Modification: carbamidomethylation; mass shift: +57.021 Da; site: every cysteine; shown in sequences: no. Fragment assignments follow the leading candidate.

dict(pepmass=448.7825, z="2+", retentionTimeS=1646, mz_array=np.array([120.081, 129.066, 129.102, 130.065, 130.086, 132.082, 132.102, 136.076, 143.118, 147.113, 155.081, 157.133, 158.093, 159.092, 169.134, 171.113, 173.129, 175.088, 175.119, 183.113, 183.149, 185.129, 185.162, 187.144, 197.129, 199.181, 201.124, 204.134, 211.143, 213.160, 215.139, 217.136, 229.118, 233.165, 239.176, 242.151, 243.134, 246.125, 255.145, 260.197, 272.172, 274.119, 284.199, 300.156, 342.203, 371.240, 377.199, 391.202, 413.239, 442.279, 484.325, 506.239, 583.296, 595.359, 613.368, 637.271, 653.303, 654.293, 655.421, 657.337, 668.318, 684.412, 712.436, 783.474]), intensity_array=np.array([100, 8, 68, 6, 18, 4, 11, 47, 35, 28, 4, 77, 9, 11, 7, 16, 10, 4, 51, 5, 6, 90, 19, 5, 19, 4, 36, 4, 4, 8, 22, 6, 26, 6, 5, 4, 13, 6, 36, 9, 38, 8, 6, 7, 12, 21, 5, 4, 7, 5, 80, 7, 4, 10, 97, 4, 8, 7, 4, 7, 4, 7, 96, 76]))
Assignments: 175.119 = y1+ +R | 272.172 = y2+ +P | 371.240 = y3+ +V | 484.325 = y4+ +L | 613.368 = y5+ +E | 712.436 = y6+ +V | 783.474 = y7+ +A | 185.129 = b2+ +IA | 284.199 = b3+ +V | 413.239 = b4+ +E | 158.093 = y1-NH3+ | 255.145 = y2-NH3+ | 595.359 = y5-H2O+ | 157.133 = a2+ | 143.118 = int(AV-CO) | 169.134 = int(VP-CO) | 171.113 = int(AV) | 197.129 = int(VP) | 201.124 = int(VE-CO) | 213.160 = int(LV) | 215.139 = int(EL-CO) | 229.118 = int(VE) | 243.134 = int(EL) | 300.156 = int(AVE) | 342.203 = int(VEL)
Matches:
* IAVELVPR 99%
Modified residues: none
Calculated mass: 895.5491 Da
Explained intensity: 65%
Backbone bonds with an ion: 7 of 7
Measured neutral mass: 895.550 Da

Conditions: Proteins were digested with trypsin. The measurements used Q Exactive HF as the mass spectrometer and HCD for fragmentation.